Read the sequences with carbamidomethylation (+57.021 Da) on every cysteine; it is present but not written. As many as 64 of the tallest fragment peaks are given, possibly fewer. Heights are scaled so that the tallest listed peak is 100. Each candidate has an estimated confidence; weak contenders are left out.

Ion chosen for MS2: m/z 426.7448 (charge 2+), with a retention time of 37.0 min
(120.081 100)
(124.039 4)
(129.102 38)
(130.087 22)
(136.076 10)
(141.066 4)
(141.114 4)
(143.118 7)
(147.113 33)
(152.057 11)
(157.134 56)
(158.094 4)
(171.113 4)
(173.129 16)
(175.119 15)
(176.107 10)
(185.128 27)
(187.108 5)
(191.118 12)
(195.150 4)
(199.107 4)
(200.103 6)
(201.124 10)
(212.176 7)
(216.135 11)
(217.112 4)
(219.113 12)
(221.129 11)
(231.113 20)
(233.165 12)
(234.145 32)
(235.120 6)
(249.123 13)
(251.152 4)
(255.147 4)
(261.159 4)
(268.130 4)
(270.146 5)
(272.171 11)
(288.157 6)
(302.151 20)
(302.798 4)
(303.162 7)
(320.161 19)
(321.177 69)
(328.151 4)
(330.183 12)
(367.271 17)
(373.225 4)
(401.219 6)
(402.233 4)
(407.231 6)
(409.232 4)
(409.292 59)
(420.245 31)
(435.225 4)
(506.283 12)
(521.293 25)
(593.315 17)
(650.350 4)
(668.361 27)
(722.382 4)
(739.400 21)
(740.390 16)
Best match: IAFTVSSK
Chance of being right: 99%
Mods: none
Formula: C39H65N9O12
Precursor mass error: -0.3 ppm
Explained intensity: 68%
Backbone bonds with an ion: 7 of 7
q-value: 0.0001
Protein match: DNA translocase FtsK (ftsK, B4EV90)
Position in protein: 1112-1119
Measured neutral mass: 851.475 Da
Order not shown by the fragments: none
Fragment annotation:
(120.081 100) (imm F)
(124.039 4) (?)
(129.102 38) (y1-H2O)
(130.087 22) (y1-NH3)
(136.076 10) (?)
(141.066 4) (?)
(141.114 4) (?)
(143.118 7) (?)
(147.113 33) (y1)
(152.057 11) (?)
(157.134 56) (a2)
(158.094 4) (?)
(171.113 4) (?)
(173.129 16) (TV-CO internal)
(175.119 15) (?)
(176.107 10) (?)
(185.128 27) (b2)
(187.108 5) (VS internal)
(191.118 12) (AF-CO internal)
(195.150 4) (?)
(199.107 4) (?)
(200.103 6) (?)
(201.124 10) (TV internal)
(212.176 7) (?)
(216.135 11) (y2-H2O)
(217.112 4) (?)
(219.113 12) (AF internal)
(221.129 11) (FT-CO internal)
(231.113 20) (FT-H2O internal)
(233.165 12) (?)
(234.145 32) (y2)
(235.120 6) (?)
(249.123 13) (FT internal)
(251.152 4) (?)
(255.147 4) (?)
(261.159 4) (?)
(268.130 4) (?)
(270.146 5) (TVS-H2O internal)
(272.171 11) (?)
(288.157 6) (TVS internal)
(302.151 20) (AFT-H2O internal)
(302.798 4) (?)
(303.162 7) (y3-H2O)
(320.161 19) (AFT internal)
(321.177 69) (y3)
(328.151 4) (?)
(330.183 12) (?)
(367.271 17) (?)
(373.225 4) (?)
(401.219 6) (?)
(402.233 4) (y4-H2O)
(407.231 6) (?)
(409.232 4) (?)
(409.292 59) (?)
(420.245 31) (y4)
(435.225 4) (FTVS internal)
(506.283 12) (?)
(521.293 25) (y5)
(593.315 17) (?)
(650.350 4) (y6-H2O)
(668.361 27) (y6)
(722.382 4) (?)
(739.400 21) (y7)
(740.390 16) (?)

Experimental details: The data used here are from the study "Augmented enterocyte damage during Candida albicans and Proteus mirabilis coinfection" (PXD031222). Species in the dataset: Candida albicans and Proteus mirabilis HI4320. Sample conditions: strain: HI4320; medium: KBM cell culture medium; treatment: none (unconditioned medium); time: 5 h. Digestion was done with trypsin. Measured on Q Exactive HF.